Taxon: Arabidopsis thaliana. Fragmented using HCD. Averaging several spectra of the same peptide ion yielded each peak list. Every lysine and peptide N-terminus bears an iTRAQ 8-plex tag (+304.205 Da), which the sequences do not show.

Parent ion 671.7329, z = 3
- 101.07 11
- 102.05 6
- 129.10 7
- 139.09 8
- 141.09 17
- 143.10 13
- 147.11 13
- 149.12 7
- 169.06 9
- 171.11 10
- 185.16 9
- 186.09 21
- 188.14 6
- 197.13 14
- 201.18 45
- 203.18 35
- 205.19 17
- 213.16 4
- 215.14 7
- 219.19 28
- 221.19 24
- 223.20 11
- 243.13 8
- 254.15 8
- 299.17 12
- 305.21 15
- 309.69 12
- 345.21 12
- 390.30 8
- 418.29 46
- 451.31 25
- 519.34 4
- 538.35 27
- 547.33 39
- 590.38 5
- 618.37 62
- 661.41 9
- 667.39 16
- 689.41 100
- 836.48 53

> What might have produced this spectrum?
IEAAFVLGQLESK (confidence 0.99)

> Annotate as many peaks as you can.
b4 689.41 | b3 618.37 | b5 836.48 | b1 418.29 | b2 547.33 | y2 538.35 | y1 451.31 | int(GQ) 186.09 | y3 667.39 | whole tag 305.21 | int(LGQ) 299.17 | imm(Q) 101.07 | int(LG) 171.11 | a4 661.41 | int(VL-CO) 185.16 | int(LE) 243.13 | a1 390.30 | int(LE-CO) 215.14 | imm(E) 102.05 | a3 590.38 | int(VL) 213.16 | a2 519.34

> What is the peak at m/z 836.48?
m/z 836.48 is assigned as b5, that is, the first 5 residues (IEAAF), charge 1+.

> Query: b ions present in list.
b1, b2, b3, b4 and b5.